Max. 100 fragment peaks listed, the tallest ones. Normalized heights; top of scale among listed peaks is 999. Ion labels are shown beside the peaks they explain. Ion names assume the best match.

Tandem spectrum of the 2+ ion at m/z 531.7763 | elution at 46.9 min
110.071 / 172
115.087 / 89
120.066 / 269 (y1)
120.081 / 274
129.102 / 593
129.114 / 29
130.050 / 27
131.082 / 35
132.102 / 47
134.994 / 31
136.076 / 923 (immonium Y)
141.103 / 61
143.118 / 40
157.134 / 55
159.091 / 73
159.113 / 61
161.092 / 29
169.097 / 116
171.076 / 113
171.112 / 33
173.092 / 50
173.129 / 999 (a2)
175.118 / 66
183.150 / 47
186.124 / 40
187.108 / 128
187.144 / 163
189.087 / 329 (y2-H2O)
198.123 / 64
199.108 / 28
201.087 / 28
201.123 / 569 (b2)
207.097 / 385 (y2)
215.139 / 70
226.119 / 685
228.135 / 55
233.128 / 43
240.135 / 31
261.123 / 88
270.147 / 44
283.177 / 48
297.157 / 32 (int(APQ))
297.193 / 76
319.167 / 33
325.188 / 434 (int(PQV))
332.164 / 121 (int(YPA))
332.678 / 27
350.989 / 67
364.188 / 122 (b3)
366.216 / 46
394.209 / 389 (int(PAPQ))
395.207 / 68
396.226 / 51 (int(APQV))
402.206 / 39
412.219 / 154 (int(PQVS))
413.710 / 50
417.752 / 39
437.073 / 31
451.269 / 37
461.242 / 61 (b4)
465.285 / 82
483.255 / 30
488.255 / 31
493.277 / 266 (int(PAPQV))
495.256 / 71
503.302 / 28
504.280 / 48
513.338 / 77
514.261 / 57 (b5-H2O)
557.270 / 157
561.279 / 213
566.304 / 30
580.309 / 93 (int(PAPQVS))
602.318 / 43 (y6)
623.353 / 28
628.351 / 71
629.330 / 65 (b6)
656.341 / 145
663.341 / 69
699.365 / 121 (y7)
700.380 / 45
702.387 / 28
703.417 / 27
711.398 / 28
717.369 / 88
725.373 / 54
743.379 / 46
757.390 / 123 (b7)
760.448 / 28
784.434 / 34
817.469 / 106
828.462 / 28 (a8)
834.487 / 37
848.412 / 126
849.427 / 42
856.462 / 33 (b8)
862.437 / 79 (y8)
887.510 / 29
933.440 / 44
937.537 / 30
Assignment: SIYPAPQVST
Probability: 0.99
Runners-up: nothing close
Modifications: none | Chemical formula: C48H75N11O16 | Theoretical neutral mass: 1061.5393 Da | Precursor mass error: -1.2 ppm | Intensity explained: 49% | Bonds covered: 7 of 9 | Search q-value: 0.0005 | Precursor neutral mass: 1061.538 Da

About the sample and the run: The study covers Escherichia coli and Homo sapiens. Recorded for this sample: strain: A549; material: cells. Digestion enzyme: none used. Mass spectrometer: Orbitrap Exploris 480. Fragmentation method: HCD.